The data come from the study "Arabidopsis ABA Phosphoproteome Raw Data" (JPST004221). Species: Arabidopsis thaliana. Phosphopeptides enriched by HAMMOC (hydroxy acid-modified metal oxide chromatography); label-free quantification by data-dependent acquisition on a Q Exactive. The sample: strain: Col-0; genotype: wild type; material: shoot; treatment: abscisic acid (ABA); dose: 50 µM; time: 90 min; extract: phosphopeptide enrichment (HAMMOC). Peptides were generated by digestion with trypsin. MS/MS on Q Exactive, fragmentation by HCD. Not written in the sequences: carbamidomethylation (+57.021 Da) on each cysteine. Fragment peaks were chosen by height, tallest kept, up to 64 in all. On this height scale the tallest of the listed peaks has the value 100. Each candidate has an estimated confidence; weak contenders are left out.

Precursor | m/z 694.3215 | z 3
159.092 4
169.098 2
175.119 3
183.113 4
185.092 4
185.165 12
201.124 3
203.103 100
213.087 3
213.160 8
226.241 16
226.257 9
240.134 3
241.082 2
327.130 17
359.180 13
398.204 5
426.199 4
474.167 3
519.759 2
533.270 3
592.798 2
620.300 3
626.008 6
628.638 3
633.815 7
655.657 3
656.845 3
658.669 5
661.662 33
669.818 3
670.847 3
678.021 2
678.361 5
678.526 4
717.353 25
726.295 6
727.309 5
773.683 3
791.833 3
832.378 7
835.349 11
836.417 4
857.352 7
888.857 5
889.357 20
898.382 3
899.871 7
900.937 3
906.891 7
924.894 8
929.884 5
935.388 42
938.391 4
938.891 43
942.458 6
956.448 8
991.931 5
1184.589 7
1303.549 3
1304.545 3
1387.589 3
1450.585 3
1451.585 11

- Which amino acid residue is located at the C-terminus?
  Arginine (R).

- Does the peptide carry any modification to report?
  Yes, as follows: phosphorylation on T2.

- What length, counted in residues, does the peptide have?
  Number of residues: 19.

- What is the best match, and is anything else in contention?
  #1 VT[Phospho]ETEEKPAALDPSSEAAR (confidence 85%)
#2 VTET[Phospho]EEKPAALDPSSEAAR (confidence 15%)
The doubt is over which residue is modified.

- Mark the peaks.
  175.119 [y1], 183.113 [b2-H3PO4], 240.134 [internal PAA], 359.180 [y7^2+], 519.759 [b10-H3PO4^2+], 533.270 [y5], 592.798 [y12^2+], 620.300 [y6], 633.815 [b12-H3PO4^2+], 656.845 [y13^2+], 661.662 [prec-H3PO4^3+], 717.353 [y7], 832.378 [y8], 836.417 [y16^2+], 900.937 [y17^2+], 942.458 [y18-H3PO4^2+], 1184.589 [y12]